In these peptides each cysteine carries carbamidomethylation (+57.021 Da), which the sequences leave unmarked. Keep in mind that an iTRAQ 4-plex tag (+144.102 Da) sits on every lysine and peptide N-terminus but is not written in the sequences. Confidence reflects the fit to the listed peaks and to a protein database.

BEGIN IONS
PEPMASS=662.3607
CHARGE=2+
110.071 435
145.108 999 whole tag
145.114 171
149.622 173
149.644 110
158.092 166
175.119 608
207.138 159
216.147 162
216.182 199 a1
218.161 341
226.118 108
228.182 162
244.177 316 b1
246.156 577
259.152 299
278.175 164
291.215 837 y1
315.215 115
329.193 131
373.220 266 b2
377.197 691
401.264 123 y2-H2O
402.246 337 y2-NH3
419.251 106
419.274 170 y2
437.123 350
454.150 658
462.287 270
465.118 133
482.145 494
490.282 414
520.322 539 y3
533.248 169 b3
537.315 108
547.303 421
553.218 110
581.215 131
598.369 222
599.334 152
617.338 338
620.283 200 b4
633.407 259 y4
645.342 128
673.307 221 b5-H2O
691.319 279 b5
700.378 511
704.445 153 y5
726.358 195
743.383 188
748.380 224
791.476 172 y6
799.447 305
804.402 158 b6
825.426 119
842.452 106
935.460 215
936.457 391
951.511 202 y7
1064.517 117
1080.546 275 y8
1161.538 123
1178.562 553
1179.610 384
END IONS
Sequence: VECSALTQK - near certain
Modifications: only the fixed ones
Theoretical neutral mass: 1322.7108 Da
Matched intensity: 33%
Bonds covered: 8 of 8
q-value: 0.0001
Neutral mass: 1322.707 Da
Cleavage: one end was not made by the enzyme

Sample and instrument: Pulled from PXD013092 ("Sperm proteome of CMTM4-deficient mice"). Sample source (organism): Mus musculus. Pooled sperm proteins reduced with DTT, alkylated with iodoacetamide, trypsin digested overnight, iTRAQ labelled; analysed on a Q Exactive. Enzymatic digestion was performed using trypsin. The mass spectrometer used for acquisition was Q Exactive.